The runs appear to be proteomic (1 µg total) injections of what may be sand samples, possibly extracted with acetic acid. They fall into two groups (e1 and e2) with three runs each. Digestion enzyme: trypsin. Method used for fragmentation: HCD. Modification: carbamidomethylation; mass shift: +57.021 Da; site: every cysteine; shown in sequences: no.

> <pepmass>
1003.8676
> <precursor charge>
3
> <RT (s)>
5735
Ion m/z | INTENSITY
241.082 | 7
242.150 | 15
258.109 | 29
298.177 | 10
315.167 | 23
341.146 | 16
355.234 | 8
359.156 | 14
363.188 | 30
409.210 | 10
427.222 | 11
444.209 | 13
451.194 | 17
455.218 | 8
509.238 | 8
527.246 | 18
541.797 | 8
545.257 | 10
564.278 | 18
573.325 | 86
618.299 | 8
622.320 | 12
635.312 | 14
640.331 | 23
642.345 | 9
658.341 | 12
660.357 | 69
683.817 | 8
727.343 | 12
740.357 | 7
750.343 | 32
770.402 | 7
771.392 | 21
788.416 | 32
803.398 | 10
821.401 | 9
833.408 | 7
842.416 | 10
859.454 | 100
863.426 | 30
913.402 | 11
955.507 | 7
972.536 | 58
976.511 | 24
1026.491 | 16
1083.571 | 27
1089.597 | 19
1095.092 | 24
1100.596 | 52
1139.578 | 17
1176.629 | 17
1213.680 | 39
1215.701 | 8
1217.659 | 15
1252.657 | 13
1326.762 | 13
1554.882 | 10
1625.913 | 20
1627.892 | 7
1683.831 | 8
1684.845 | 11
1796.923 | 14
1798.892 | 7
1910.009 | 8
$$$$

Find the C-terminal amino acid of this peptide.
It is lysine (K).

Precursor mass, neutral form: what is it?
3008.581 Da, from (m/z − 1.00728) × 3.

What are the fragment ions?
m/z 363.19: y3
m/z 573.33: y5
m/z 660.36: y6
m/z 788.42: y7
m/z 859.45: y8
m/z 972.54: y9
m/z 1100.60: y10
m/z 1213.68: y11
m/z 1326.76: y12
m/z 1554.88: y14
m/z 1625.91: y15
m/z 1095.09: y20^2+
m/z 1176.63: y21^2+
m/z 315.17: b3
m/z 444.21: b4
m/z 545.26: b5
m/z 658.34: b6
m/z 821.40: b7
m/z 1683.83: b15
m/z 842.42: b15^2+
m/z 1796.92: b16
m/z 1910.01: b17
m/z 955.51: b17^2+
m/z 642.35: y6-H2O
m/z 770.40: y7-H2O
m/z 771.39: y7-NH3
m/z 1083.57: y10-NH3
m/z 541.80: y10-H2O^2+
m/z 527.25: b5-H2O
m/z 640.33: b6-H2O
m/z 803.40: b7-H2O
m/z 833.41: b15-H2O^2+
m/z 242.15: int(IQ)
m/z 258.11: int(QE)
m/z 298.18: int(SPL)
m/z 341.15: int(QET-H2O)
m/z 355.23: int(LIQ)
m/z 359.16: int(QET)
m/z 427.22: int(PLSE)
m/z 451.19: int(PSEH)
m/z 564.28: int(PSEHI)
m/z 635.31: int(PSEHIA)
m/z 1684.85: b15 M+1

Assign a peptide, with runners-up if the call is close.
SVQETLYPSEHIADLLIQLAQSPLSEK
Probability correct: 99%

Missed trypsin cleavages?
The peptide contains none.

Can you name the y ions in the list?
y3, y5, y6, y7, y8, y9, y10, y11, y12, y14, y15, y20 and y21.

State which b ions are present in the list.
b3, b4, b5, b6, b7, b15, b16 and b17.

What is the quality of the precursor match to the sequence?
A theoretical m/z of 1003.8642 puts the error at +3.4 ppm.